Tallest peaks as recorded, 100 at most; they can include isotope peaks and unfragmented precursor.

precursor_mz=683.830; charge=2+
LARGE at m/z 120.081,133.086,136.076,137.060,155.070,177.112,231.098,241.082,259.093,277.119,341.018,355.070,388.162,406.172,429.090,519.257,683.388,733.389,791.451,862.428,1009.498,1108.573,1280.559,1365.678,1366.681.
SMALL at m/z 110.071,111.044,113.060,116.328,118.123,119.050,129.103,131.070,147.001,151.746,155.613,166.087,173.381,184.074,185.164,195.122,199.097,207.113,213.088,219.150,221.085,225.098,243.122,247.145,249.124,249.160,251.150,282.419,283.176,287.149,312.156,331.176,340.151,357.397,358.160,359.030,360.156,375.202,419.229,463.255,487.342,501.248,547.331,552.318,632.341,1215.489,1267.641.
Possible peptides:
* EEVFETIIHSY, secure
Modifications: none; Matched intensity: 45%; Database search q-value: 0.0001; Protein match: RAS protein activator like-3 (RASAL3, Q86YV0); Residues: 563-573
What each peak is: 406.172 y3 | 259.093 b2 | 120.081 immonium F | 733.389 y6 | 1009.498 y8 | 862.428 y7 | 231.098 a2 | 1108.573 y9 | 241.082 b2-18 | 136.076 immonium Y | 519.257 y4 | 388.162 y3-18 | 277.119 internal FE | 340.151 b3-18 | 632.341 y5 | 110.071 immonium H | 219.150 internal VF-28 | 358.160 b3 | 225.098 internal HS | 501.248 y4-18 | 249.124 internal FE-28 | 251.150 internal IH | 247.145 internal VF

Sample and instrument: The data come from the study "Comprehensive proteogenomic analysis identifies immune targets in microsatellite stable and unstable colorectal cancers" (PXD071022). Source species: Homo sapiens. Sample conditions: material: primary tumor tissue (sigmoid colon); clinical group: colon adenocarcinoma; extract: HLA class I peptides (W6/32 immunoprecipitation). The peptides were measured without protease digestion. Data were collected on Orbitrap Ascend.